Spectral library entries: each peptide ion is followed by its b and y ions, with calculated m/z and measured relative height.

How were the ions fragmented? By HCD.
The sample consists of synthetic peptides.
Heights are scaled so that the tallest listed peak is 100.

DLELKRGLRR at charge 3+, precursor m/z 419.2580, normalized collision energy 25
175.119 14 y1
229.118 12 b2
329.217 3 y5^2
358.161 6 b3
393.264 9 y6^2
449.806 32 y7^2
514.328 100 y8^2
541.327 17 b9^2
570.870 2 y9^2

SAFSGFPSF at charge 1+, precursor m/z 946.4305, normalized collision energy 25
253.118 4 y2
306.145 3 b3
350.171 100 y3
393.177 2 b4
450.198 20 b5
497.239 12 y4
554.261 2 y5
597.267 38 b6
641.293 4 y6
694.320 3 b7
781.352 3 b8
788.361 3 y7

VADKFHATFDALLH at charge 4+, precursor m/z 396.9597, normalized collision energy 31
156.077 100 y1
171.113 12 b2
191.626 3 y3^2
227.145 2 y4^2
269.161 45 y2
286.140 3 b3
349.685 4 b6^2
382.245 22 y3
385.203 6 b7^2
435.727 11 b8^2
453.282 11 y4
509.261 3 b9^2
561.303 1 b5
566.775 13 b10^2
568.309 3 y5
602.293 1 b11^2
698.362 3 b6
769.399 2 b7
870.447 1 b8

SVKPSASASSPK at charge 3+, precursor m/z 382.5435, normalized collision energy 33
147.113 26 y1
187.108 12 b2
244.166 100 y2
315.203 2 b3
331.198 24 y3
408.217 2 b9^2
412.255 2 b4
416.214 5 y9^2
418.230 41 y4
480.261 6 y10^2
489.267 33 y5
499.287 10 b5
570.325 10 b6
576.299 30 y6
647.336 5 y7
657.357 4 b7
734.368 9 y8
831.421 16 y9

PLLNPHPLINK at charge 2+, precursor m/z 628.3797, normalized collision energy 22
147.113 21 y1
211.144 48 b2
261.156 28 y2
324.228 35 b3
438.271 46 b4
498.305 6 b9^2
523.311 47 y9^2
579.853 10 y10^2
584.377 34 y5
672.383 34 b6
721.436 7 y6
818.488 100 y7
882.520 8 b8
932.531 49 y8
995.604 9 b9
1045.615 39 y9